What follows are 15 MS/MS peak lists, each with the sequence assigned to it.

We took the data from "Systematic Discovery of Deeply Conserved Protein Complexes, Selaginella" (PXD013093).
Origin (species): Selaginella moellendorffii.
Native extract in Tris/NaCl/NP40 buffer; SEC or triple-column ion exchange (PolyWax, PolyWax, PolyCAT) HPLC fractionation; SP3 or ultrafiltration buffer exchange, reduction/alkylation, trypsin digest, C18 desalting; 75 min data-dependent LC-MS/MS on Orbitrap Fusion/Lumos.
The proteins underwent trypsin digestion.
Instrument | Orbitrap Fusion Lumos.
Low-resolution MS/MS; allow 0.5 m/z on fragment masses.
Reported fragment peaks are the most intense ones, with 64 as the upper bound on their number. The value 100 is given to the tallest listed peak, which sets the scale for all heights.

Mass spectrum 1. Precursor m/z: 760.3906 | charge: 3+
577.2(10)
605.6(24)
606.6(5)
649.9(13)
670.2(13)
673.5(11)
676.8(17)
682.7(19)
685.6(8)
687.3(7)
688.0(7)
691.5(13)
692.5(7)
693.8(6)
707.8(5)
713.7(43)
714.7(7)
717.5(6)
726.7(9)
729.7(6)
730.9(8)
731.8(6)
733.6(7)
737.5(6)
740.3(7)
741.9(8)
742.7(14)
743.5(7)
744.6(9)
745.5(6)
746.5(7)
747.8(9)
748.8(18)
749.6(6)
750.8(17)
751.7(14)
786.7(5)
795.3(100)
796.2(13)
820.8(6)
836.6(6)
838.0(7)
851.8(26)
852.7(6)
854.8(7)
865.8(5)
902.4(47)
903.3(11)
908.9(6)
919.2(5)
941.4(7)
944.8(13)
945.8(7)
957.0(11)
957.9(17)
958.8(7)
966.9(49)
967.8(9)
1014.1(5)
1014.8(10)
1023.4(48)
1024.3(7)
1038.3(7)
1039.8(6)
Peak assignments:
  577.2 y11++
  605.6 y12++
  670.2 y13++
  713.7 y14++
  795.3 y15++
  851.8 y16++
  902.4 y17++
  966.9 y18++
  1023.4 y19++
  682.7 y19+++
  691.5 b6
  941.4 b8
  692.5 b6 M+1
Sequences that fit:
1) AYLETLYSEGPGNAKPDNVLK, 99%

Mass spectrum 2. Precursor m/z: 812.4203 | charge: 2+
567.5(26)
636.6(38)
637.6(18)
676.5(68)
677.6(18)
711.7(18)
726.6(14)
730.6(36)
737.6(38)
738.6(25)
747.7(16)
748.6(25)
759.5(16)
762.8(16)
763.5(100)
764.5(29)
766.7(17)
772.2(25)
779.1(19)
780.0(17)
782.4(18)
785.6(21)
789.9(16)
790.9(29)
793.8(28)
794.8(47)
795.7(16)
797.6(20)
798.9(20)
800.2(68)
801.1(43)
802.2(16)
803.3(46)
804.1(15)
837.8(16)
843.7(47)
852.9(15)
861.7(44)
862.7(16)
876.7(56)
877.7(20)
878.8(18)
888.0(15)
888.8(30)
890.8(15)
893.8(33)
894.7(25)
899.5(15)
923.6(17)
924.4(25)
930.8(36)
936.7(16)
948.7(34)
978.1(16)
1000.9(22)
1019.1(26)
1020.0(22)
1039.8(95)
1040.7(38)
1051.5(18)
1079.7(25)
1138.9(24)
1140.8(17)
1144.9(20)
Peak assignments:
  676.5 y6
  763.5 y7
  876.7 y8
  1039.8 y9
  748.6 b7
  861.7 b8
  948.7 b9
  567.5 b6-H2O
  730.6 b7-H2O
  843.7 b8-H2O
  803.3 p-H2O++
  677.6 y6 M+1
  764.5 y7 M+1
  862.7 b8 M+1
  877.7 y8 M+1
  1040.7 y9 M+1
Sequences that fit:
1) AIEATVYLSPETMAK, 90%

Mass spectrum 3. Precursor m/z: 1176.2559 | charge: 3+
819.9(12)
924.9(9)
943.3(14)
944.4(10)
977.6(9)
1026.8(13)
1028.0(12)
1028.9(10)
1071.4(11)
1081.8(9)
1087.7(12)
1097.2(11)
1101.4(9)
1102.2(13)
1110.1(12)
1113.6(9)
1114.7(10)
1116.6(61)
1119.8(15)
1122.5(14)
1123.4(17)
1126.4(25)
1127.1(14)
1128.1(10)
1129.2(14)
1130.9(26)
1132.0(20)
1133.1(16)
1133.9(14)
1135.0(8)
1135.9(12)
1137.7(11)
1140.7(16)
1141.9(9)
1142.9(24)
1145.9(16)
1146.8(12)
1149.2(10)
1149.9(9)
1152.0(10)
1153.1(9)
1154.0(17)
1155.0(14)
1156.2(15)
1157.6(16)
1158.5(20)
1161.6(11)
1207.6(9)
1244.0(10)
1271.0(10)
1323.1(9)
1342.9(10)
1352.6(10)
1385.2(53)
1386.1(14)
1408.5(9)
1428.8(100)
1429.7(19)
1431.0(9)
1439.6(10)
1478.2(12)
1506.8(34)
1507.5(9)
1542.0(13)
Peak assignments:
  1342.9 y13
  1157.6 y22++
  1506.8 y29++
  1385.2 b27++ or y26++
  1542.0 y30++ or b30++
Sequences that fit:
1) SLEDAGVSPEEVNYINAHATSTVVGDLAEINAIK, 90%

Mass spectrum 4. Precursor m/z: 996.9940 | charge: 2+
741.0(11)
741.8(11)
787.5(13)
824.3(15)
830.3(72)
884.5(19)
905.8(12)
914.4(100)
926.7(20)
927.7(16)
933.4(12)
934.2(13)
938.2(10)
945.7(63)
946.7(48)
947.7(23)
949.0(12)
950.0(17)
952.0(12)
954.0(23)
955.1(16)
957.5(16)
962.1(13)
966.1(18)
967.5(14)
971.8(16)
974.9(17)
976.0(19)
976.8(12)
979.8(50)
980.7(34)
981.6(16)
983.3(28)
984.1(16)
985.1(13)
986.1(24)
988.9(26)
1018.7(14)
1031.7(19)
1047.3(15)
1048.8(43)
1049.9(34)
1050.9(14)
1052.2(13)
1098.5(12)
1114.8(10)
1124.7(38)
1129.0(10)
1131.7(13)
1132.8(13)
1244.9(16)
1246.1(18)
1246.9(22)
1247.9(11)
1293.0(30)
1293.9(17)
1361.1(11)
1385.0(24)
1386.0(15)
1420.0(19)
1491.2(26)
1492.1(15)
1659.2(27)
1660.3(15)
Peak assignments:
  945.7 y8
  1131.7 y10
  1246.9 y11
  1048.8 b10
  1244.9 b12
  1031.7 b10-NH3
  946.7 y8 M+1
  1049.9 b10 M+1
  1247.9 y11 M+1
Sequences that fit:
1) LIGNLVHDSVPVDNDEEK, 85%

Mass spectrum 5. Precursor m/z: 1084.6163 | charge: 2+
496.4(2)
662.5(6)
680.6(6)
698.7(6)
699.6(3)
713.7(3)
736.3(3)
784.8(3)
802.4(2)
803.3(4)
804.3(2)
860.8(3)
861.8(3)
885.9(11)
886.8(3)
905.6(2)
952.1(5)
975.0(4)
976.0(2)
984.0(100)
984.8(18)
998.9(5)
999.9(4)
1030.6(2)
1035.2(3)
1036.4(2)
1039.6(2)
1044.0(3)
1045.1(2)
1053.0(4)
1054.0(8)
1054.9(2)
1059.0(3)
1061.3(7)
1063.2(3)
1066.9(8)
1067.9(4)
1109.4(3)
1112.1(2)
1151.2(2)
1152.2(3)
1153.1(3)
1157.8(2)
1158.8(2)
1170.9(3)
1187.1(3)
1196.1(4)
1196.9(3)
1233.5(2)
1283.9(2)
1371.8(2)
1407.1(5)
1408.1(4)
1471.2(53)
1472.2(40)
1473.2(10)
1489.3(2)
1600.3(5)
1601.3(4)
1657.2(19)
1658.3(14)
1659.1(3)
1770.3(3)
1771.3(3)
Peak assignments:
  713.7 y6
  784.8 y7
  998.9 y9
  1112.1 y10
  1471.2 y13
  736.3 y13++
  1600.3 y14
  1657.2 y15
  1770.3 y16
  984.0 y18++
  698.7 b7
  1170.9 b11
  1283.9 b12
  680.6 b7-H2O
  885.9 y8 or y16++
  699.6 b7 M+1
  999.9 y9 M+1
  1472.2 y13 M+1
  1601.3 y14 M+1
  1658.3 y15 M+1
  1771.3 y16 M+1
Sequences that fit:
1) TTPVLGEPM(ox)DILTALQLVLK, 99%

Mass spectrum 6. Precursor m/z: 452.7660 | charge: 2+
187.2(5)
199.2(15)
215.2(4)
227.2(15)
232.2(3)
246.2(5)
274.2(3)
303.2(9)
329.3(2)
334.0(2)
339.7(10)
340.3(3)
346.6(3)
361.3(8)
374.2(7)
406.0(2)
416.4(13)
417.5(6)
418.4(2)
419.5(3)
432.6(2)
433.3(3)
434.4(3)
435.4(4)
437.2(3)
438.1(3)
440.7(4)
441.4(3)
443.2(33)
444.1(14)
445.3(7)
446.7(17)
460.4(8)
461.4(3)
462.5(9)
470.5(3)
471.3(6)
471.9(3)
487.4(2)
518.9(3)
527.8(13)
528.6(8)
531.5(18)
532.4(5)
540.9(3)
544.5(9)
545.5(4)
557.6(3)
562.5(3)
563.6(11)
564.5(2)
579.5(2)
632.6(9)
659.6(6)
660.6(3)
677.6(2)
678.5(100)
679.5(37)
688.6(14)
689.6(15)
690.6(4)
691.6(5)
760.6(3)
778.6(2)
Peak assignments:
  246.2 y2
  361.3 y3
  460.4 y4
  531.5 y5
  678.5 y6
  339.7 y6++
  227.2 b2
  544.5 b5
  199.2 a2
  461.4 y4 M+1
  532.4 y5 M+1
  545.5 b5 M+1
  679.5 y6 M+1
Sequences that fit:
1) LLFAVDAR, 99%

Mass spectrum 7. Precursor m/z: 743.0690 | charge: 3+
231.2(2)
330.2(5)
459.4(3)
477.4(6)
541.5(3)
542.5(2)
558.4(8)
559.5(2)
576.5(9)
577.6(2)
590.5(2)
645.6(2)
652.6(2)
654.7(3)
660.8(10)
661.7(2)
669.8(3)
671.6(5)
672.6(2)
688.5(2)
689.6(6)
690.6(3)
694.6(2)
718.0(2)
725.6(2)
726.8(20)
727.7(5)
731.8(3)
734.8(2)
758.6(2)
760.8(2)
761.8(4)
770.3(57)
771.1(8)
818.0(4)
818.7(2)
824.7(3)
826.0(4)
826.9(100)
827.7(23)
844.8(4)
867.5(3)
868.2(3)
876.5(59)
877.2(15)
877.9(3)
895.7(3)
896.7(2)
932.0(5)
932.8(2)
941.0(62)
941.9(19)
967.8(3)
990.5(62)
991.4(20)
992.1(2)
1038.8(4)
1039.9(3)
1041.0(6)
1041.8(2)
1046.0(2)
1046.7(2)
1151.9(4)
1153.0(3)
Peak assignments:
  967.8 y9
  1038.8 y10
  1151.9 y11
  669.8 y13++
  726.8 y14++
  770.3 y15++
  826.9 y16++
  876.5 y17++
  990.5 y19++
  477.4 b4
  689.6 b6
  459.4 b4-H2O
  558.4 b5-H2O
  671.6 b6-H2O
  758.6 b7-H2O
  576.5 b5 or y11++
  660.8 y19+++ or y13-H2O++
  559.5 b5-H2O M+1
  672.6 b6-H2O M+1
  690.6 b6 M+1
  1039.9 y10 M+1
  1153.0 y11 M+1
Sequences that fit:
1) FTVEVISNSVIADAHILAEAK, 99%

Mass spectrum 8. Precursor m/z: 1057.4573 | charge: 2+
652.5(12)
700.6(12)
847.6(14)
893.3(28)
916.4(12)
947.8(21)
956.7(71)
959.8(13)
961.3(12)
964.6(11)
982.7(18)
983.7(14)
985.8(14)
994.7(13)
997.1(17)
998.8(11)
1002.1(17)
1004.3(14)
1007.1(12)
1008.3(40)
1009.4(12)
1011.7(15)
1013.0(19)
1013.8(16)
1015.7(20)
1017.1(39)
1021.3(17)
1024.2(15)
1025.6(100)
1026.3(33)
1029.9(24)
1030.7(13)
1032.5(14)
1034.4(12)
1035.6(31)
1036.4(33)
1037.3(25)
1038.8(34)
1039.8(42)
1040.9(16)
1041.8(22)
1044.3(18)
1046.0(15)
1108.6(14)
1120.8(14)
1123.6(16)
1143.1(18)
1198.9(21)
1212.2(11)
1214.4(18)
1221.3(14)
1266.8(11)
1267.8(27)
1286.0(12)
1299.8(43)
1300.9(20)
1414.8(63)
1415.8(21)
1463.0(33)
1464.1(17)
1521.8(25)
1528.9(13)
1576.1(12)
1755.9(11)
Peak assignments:
  982.7 y9
  1198.9 y11
  1299.8 y12
  1463.0 y13
  1576.1 y14
  652.5 b5
  1755.9 b15
  964.6 y9-H2O
  985.8 b8-H2O
  1414.8 b12-H2O
  983.7 y9 M+1
  1300.9 y12 M+1
  1464.1 y13 M+1
Sequences that fit:
1) (ac)-M(ox)DSFLYTSESVNEGHPDK, 90%

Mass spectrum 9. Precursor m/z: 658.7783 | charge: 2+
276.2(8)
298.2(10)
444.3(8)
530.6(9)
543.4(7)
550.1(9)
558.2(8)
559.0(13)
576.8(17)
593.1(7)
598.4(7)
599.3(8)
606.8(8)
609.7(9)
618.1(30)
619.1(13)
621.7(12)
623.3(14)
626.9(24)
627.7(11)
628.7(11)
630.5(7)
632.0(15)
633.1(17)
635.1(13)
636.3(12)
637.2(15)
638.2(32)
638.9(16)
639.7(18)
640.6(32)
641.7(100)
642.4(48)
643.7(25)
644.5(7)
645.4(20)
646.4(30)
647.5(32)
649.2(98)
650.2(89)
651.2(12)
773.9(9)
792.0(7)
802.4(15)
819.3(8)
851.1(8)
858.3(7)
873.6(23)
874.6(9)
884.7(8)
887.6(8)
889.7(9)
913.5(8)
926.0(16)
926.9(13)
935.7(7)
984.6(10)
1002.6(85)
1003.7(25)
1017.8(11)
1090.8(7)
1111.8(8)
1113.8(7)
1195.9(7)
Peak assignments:
  276.2 y2
  802.4 y6
  873.6 y7
  1002.6 y8
  444.3 b3
  984.6 y8-H2O
  1113.8 y9-NH3
  298.2 b2-NH3
  645.4 b5-NH3
  874.6 y7 M+1
  1003.7 y8 M+1
Sequences that fit:
1) WQEAM(ox)ESYEK, 90%

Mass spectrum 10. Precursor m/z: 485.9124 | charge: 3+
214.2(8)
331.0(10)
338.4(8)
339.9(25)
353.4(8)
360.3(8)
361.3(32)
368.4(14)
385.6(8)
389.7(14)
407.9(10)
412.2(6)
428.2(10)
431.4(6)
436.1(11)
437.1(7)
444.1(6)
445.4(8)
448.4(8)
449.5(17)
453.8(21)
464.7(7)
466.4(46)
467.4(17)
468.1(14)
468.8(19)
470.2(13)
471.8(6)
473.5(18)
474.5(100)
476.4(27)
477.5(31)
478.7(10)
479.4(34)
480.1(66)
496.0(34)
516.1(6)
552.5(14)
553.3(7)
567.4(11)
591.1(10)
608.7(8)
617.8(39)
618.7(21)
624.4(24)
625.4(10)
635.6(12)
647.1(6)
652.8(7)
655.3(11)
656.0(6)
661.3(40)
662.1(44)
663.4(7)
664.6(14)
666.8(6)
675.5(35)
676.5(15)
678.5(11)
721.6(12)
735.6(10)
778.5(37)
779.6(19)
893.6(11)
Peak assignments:
  567.4 y4
  624.4 y5
  721.6 y6
  361.3 y6++
  778.5 y7
  389.7 y7++
  893.6 y8
  496.0 y9++
  552.5 y10++
  664.6 y12++
  353.4 b3
  466.4 b4
  678.5 b6
  339.9 b6++
  735.6 b7
  368.4 b7++
  445.4 b9++
  591.1 b11++
  448.4 b4-H2O
  407.9 b8-H2O++
  655.3 b12++ or y12-H2O++
  480.1 p-H2O+++
  467.4 b4 M+1
  625.4 y5 M+1
  779.6 y7 M+1
Sequences that fit:
1) KSHIPDGPGYQEK, 99%

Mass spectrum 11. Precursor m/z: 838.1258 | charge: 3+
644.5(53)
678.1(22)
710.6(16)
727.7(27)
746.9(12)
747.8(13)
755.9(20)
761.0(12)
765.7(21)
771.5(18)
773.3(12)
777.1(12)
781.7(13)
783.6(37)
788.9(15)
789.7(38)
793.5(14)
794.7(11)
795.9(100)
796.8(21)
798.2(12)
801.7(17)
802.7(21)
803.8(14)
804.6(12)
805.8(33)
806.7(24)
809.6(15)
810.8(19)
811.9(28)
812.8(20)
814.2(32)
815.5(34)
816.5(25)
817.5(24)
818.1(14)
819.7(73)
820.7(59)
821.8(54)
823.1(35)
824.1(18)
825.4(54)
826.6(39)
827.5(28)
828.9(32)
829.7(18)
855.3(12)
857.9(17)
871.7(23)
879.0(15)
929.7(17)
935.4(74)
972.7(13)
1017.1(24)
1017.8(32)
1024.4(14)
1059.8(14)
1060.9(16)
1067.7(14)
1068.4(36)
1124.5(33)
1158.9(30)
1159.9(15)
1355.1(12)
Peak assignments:
  644.5 y6
  871.7 y9
  972.7 y10
  1059.8 y11
  1017.1 y20++
  1067.7 y21++
  1124.5 y22++
  795.9 y23+++
  727.7 b13++
  879.0 b17++
  935.4 b18++
  678.1 y14++ or b12++
  746.9 y15++ or b22+++
  1158.9 b10 or y12
  1355.1 b12 or y14
Sequences that fit:
1) KHLTPFLPSHPVVSTGGIPPSSEK, 99%

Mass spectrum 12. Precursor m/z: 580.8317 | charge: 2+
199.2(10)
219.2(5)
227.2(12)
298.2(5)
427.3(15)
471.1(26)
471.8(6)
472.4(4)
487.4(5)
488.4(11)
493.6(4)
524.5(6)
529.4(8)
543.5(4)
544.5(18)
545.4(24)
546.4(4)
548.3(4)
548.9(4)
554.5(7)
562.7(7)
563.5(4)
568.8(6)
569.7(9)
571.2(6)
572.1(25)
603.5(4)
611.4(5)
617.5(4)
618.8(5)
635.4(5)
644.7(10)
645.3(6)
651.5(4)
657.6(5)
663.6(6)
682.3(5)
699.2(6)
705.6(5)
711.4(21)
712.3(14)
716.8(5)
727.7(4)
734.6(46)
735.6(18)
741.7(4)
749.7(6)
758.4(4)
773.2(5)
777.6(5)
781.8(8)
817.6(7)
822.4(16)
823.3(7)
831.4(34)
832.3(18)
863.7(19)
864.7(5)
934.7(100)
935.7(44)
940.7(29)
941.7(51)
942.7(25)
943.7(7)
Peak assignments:
  734.6 y6
  863.7 y7
  934.7 y8
  227.2 b2
  427.3 b4
  199.2 a2
  572.1 p-H2O++
  735.6 y6 M+1
  864.7 y7 M+1
  935.7 y8 M+1
Sequences that fit:
1) LLAEPLDYVK, 90%

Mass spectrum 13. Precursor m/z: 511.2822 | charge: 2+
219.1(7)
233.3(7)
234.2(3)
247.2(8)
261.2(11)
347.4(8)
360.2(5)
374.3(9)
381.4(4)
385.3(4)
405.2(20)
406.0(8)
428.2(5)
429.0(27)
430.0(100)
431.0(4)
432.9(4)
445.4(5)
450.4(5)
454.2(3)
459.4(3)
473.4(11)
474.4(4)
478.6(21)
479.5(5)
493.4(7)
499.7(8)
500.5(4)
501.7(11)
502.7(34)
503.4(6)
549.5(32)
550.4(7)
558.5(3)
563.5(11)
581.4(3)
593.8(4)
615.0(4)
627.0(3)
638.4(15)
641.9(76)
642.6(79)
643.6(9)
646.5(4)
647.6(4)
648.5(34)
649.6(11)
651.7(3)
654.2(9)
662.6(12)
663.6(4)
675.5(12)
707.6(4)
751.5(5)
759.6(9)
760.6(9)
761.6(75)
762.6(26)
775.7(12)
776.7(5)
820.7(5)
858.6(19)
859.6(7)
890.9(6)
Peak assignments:
  347.4 y3
  549.5 y5
  648.5 y6
  761.6 y7
  381.4 y7++
  858.6 y8
  430.0 y8++
  261.2 b2
  374.3 b3
  473.4 b4
  675.5 b6
  233.3 a2
  760.6 a7
  502.7 p-H2O++
  474.4 b4 M+1
  550.4 y5 M+1
  649.6 y6 M+1
  762.6 y7 M+1
  859.6 y8 M+1
Sequences that fit:
1) YPLVSDISK, 99%

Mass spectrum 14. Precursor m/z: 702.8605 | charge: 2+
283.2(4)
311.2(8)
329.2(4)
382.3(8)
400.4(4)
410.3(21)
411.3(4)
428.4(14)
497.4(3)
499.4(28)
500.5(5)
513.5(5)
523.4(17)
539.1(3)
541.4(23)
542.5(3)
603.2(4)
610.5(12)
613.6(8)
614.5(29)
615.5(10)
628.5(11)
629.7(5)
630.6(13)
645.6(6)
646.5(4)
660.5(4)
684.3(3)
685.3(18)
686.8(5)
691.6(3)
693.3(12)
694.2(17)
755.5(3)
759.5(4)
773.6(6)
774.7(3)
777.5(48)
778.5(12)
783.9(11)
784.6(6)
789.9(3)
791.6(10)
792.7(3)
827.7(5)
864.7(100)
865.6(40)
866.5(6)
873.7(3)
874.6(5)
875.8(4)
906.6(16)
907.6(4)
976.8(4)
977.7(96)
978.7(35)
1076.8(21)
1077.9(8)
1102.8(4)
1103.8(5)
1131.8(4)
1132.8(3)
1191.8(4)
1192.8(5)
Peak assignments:
  499.4 y4
  614.5 y5
  777.5 y6
  864.7 y7
  977.7 y8
  1076.8 y9
  539.1 y9++
  329.2 b4
  428.4 b5
  541.4 b6
  628.5 b7
  791.6 b8
  906.6 b9
  759.5 y6-H2O
  311.2 b4-H2O
  410.3 b5-H2O
  523.4 b6-H2O
  610.5 b7-H2O
  773.6 b8-H2O
  400.4 a5
  513.5 a6
  694.2 p-H2O++
  500.5 y4 M+1
  542.5 b6 M+1
  615.5 y5 M+1
  774.7 b8-H2O M+1
  778.5 y6 M+1
  792.7 b8 M+1
  865.6 y7 M+1
  907.6 b9 M+1
  978.7 y8 M+1
  1077.9 y9 M+1
Sequences that fit:
1) EAGAVLSYDPNLR, 99%

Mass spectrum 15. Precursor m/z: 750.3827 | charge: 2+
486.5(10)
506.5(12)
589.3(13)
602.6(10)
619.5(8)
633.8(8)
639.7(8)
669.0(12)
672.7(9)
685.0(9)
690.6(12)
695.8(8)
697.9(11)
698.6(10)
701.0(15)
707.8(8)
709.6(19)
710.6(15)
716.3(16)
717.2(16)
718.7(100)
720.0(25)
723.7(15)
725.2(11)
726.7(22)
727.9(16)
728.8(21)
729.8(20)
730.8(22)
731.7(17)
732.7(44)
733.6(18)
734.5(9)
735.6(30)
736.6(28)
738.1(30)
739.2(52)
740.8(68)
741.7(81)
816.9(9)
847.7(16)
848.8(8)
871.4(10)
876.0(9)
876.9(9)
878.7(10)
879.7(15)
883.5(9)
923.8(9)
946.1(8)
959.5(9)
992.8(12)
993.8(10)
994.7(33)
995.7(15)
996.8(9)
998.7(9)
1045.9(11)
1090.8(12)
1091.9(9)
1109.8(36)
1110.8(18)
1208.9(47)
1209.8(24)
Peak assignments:
  486.5 y4
  847.7 y7
  994.7 y8
  1109.8 y9
  1208.9 y10
  506.5 b4
  741.7 p-H2O++
  848.8 y7 M+1
  995.7 y8 M+1
  1110.8 y9 M+1
  1209.8 y10 M+1
Sequences that fit:
1) YKVDM(ox)TPYPTLR, 98%